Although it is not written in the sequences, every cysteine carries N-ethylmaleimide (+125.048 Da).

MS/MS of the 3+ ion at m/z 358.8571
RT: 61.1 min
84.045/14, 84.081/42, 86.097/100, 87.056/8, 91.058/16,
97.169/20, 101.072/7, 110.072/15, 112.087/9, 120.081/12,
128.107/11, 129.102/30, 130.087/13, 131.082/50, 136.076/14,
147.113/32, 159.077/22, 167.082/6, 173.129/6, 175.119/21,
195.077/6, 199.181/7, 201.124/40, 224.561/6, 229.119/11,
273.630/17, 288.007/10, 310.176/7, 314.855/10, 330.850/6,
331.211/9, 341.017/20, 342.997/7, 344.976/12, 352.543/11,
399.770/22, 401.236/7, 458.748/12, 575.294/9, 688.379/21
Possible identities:
1. SADLIQHYK	99%
PTMs: none
Chemical formula: C48H75N13O15
Precursor mass error: -1.0 ppm
Bonds covered: 6 of 8
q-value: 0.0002
Observed mass: 1073.549 Da
Stretches of unproven order: S1-A2, Q6-H7
Assignments: [(86.10, "immonium L/I"), (131.08, "a2"), (84.08, "immonium K-NH3"), (201.12, "int(DL-CO)"), (147.11, "y1"), (129.10, "y1-H2O"), (159.08, "b2"), (688.38, "y5"), (110.07, "immonium H"), (84.05, "immonium Q-NH3"), (136.08, "immonium Y"), (130.09, "y1-NH3"), (458.75, "y7++"), (229.12, "int(DL)"), (575.29, "y4"), (101.07, "immonium Q"), (401.24, "y6++"), (310.18, "y2")]

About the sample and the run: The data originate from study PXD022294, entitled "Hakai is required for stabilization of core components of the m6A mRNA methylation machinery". Source organism: Drosophila melanogaster. Recorded for this sample: strain: S2R+; material: cells; genotype: control knockdown (lacZ dsRNA). Proteolytic enzyme: trypsin. Measured on Q Exactive Plus (HCD).